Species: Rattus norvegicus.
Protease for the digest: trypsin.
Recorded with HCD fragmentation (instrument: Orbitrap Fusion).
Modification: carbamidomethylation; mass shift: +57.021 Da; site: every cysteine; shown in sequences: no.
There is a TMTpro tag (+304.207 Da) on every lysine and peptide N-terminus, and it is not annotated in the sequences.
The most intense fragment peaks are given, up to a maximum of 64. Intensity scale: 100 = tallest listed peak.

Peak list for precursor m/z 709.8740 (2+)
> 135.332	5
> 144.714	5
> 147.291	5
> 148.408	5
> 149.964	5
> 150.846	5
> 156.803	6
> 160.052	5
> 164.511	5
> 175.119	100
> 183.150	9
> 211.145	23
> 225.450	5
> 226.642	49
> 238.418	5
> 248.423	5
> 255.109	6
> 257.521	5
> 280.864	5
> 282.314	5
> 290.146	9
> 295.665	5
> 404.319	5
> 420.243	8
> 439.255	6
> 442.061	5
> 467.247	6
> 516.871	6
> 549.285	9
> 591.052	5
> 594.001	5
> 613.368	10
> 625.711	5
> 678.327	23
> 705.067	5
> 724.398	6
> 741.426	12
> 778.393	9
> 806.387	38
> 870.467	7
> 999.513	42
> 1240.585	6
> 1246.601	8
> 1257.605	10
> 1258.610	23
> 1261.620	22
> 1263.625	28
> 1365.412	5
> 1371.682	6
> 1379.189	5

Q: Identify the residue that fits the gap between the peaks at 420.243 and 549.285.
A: The observed gap, 129.042, agrees with the residue mass of glutamate (E), 129.043.

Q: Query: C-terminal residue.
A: R, arginine.

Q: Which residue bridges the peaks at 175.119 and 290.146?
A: With a residue mass of 115.027, aspartate (D) matches the gap of 115.027.

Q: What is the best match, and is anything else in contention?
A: DEEQPLLDR
How sure: probable

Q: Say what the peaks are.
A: y1 175.119, internal PL-CO 183.150, internal PL 211.145, y2 290.146, b1 420.243, internal PLLD 439.255, b2 549.285, y5 613.368, b3 678.327, y6-NH3 724.398, y6 741.426, a4 778.393, b4 806.387, y7 870.467, y8 999.513

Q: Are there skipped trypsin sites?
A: None present.

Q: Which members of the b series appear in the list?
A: b1, b2, b3 and b4.